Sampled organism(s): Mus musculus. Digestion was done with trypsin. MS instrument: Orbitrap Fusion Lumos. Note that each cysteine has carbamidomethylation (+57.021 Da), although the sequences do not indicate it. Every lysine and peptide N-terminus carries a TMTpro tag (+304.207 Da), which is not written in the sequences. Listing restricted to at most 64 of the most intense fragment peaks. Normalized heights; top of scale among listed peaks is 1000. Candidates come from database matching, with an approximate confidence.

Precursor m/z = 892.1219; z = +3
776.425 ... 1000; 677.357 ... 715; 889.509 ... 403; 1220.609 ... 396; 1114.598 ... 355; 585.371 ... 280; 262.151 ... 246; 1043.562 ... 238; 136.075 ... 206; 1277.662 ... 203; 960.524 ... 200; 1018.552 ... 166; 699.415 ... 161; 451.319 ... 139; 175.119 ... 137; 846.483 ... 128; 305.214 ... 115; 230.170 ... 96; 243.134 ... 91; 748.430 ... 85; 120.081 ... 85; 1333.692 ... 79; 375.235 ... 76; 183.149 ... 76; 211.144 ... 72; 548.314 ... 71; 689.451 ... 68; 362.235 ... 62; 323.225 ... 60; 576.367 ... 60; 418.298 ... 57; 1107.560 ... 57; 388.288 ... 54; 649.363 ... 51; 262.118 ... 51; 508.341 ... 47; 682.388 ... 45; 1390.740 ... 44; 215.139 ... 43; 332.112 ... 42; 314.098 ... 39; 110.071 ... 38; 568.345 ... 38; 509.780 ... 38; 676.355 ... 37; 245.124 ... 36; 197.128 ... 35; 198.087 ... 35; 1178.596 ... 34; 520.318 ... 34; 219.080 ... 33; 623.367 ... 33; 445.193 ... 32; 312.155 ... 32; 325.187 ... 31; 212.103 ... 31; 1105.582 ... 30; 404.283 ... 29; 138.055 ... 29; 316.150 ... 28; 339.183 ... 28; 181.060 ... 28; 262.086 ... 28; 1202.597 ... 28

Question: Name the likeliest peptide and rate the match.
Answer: GWEVLESDLYAM(ox)NFNPIISR - 0.99

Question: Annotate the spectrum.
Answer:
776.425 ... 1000 b4; 677.357 ... 715 b3; 889.509 ... 403 b5; 1220.609 ... 396 b8; 1114.598 ... 355 y10-CH4SO; 585.371 ... 280 y5; 262.151 ... 246 y2; 1043.562 ... 238 y9-CH4SO; 136.075 ... 206 imm Y; 1277.662 ... 203 y11-CH4SO; 960.524 ... 200 y8; 1018.552 ... 166 b6; 699.415 ... 161 y6; 451.319 ... 139 ?; 175.119 ... 137 y1; 846.483 ... 128 y7; 305.214 ... 115 whole tag; 230.170 ... 96 ?; 243.134 ... 91 int(LE); 748.430 ... 85 a4; 120.081 ... 85 imm F; 1333.692 ... 79 b9; 375.235 ... 76 y3; 183.149 ... 76 int(PI-CO); 211.144 ... 72 int(PI); 548.314 ... 71 b2; 689.451 ... 68 ?; 362.235 ... 62 b1; 323.225 ... 60 ?; 576.367 ... 60 ?; 418.298 ... 57 ?; 1107.560 ... 57 y9; 388.288 ... 54 ?; 649.363 ... 51 a3; 262.118 ... 51 int(NF); 508.341 ... 47 ?; 682.388 ... 45 y6-NH3; 1390.740 ... 44 y12-CH4SO; 215.139 ... 43 int(LE-CO); 332.112 ... 42 ?; 314.098 ... 39 ?; 110.071 ... 38 ?; 568.345 ... 38 y5-NH3; 509.780 ... 38 ?; 676.355 ... 37 ?; 245.124 ... 36 y2-NH3; 197.128 ... 35 ?; 198.087 ... 35 ?; 1178.596 ... 34 y10; 520.318 ... 34 a2; 219.080 ... 33 int(AM(ox)); 623.367 ... 33 ?; 445.193 ... 32 int(LESD); 312.155 ... 32 ?; 325.187 ... 31 int(NPI); 212.103 ... 31 int(NP); 1105.582 ... 30 b7; 404.283 ... 29 ?; 138.055 ... 29 ?; 316.150 ... 28 int(SDL); 339.183 ... 28 ?; 181.060 ... 28 ?; 262.086 ... 28 int(M(ox)N); 1202.597 ... 28 b8-H2O

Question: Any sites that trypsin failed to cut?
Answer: Missed cleavages: none.

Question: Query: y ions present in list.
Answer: y1, y2, y3, y5, y6, y7, y8, y9 and y10.

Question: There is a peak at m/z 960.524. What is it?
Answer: Identity of m/z 960.524: y8 - the last 8 residues (NFNPIISR), charge 1+.

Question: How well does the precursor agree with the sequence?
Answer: The calculated m/z equals 892.1217; accordingly, the error equals +0.2 ppm.